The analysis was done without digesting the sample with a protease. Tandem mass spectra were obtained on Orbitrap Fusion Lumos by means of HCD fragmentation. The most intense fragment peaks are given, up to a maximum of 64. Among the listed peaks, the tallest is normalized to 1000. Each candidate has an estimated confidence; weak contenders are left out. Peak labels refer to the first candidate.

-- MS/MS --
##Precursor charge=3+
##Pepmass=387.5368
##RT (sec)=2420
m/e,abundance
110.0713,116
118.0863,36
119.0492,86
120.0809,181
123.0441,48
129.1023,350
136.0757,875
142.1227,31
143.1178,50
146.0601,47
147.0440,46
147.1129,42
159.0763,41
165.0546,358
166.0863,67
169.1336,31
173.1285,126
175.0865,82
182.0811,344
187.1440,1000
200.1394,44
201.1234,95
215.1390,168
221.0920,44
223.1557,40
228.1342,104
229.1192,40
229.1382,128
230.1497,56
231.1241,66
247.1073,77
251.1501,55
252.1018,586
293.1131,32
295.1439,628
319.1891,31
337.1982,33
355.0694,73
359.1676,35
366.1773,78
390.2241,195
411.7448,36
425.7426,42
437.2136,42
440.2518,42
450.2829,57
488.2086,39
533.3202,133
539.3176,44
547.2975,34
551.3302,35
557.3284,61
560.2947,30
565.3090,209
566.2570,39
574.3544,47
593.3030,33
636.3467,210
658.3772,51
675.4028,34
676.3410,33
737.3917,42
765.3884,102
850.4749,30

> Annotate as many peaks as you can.
182.0811 is y1 +Y, 215.1390 is b2 +TI, 551.3302 is b5 +AKH, 390.2241 is b7^2 +ID, 850.4749 is b8 +A, 425.7426 is b8^2, 293.1131 is y2-18, 533.3202 is b5-18, 187.1440 is a2, 337.1982 is int. AKH, 366.1773 is int. HID, 437.2136 is int. HIDA, 450.2829 is int. IAKH, 110.0713 is Imm-H, 136.0757 is Imm-Y

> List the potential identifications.
TIAKHIDAEY (very high, 99%)

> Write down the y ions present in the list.
y1.

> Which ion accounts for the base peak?
The annotation at m/z 187.1440 is a2, which stands for the first 2 residues (TI), charge 1+, minus CO.

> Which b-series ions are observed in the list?
b2, b5, b7 and b8.